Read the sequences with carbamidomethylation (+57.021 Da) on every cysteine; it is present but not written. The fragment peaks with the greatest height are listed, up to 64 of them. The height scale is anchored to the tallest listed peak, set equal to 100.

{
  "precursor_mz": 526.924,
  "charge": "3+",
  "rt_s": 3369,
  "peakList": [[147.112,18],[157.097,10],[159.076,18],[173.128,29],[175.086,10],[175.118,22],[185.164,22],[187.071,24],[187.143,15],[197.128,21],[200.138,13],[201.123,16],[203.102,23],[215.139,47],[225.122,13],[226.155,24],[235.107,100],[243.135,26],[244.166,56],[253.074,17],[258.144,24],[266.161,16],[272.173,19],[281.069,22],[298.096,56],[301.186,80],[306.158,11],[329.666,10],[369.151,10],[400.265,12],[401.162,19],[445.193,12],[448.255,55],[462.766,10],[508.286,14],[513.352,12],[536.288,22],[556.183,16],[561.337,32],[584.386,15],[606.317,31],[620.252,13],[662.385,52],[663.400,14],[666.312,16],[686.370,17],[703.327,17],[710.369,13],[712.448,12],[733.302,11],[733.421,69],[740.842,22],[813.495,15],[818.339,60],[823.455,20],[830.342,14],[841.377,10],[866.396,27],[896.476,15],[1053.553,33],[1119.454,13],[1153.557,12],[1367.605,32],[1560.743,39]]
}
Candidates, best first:
1. CHKPCYATLFGPK [0.99]
Mods: only the fixed ones; Molecular formula: C71H107N19O18S2; Theoretical neutral mass: 1577.7483 Da; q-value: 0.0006; Neutral mass: 1577.750 Da; Cleavage: one end was not made by the enzyme
Ion assignments: 147.112 y1+, 226.155 y2-H2O+, 244.166 y2+, 298.096 b2+, 301.186 y3+, 448.255 y4+, 561.337 y5+, 662.385 y6+, 733.421 y7+, 896.476 y8+, 1153.557 y10+

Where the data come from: The sample originates from Homo sapiens. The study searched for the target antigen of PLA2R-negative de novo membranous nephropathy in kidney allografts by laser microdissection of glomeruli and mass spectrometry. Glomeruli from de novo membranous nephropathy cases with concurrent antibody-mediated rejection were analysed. Experimental condition: material: kidney allograft glomeruli (laser-microdissected, FFPE). The protease used was trypsin. Mass spectrometer used: Q Exactive.